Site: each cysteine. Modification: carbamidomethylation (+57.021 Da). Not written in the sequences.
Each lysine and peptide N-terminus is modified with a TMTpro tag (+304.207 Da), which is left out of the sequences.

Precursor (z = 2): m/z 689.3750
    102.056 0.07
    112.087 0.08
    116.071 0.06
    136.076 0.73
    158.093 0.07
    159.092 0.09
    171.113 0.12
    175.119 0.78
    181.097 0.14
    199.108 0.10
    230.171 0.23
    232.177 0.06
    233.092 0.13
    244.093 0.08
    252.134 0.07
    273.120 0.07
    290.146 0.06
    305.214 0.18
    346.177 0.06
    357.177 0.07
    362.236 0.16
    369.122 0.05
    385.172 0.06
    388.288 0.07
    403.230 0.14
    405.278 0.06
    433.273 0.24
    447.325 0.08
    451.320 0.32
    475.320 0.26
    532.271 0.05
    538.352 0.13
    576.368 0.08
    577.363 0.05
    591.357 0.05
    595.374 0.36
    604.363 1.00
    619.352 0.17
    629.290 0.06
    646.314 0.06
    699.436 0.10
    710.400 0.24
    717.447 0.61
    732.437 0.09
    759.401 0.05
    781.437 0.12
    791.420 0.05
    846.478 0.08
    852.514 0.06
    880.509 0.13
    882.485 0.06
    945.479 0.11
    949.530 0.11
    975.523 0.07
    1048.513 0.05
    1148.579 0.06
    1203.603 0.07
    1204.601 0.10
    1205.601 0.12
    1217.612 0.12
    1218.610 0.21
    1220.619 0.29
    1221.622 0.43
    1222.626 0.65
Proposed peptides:
#1 QWLNEIDR [0.99]
PTMs: only the fixed ones
Calculated mass: 1376.7373 Da
Matched intensity: 25%
Cleavages seen: 7 of 7
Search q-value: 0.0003
Measured neutral mass: 1376.735 Da
Stretches of unproven order: none
Interpreted peaks: 175.119 y1 +R | 290.146 y2 +D | 403.230 y3 +I | 532.271 y4 +E | 646.314 y5 +N | 759.401 y6 +L | 945.479 y7 +W | 433.273 b1 +Q | 619.352 b2 +W | 732.437 b3 +L | 846.478 b4 +N | 975.523 b5 +E | 158.093 y1-17 | 273.120 y2-17 | 629.290 y5-17 | 405.278 a1 | 591.357 a2 | 357.177 internal LNE | 102.056 immonium E | 112.087 immonium R-17 | 159.092 immonium W | 305.214 cleaved tag

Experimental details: The sample was sourced from Arabidopsis thaliana. Conditions of this sample: material: seedlings; medium: MS solid medium. Enzyme used for proteolysis: trypsin. Measured on Q Exactive HF (HCD).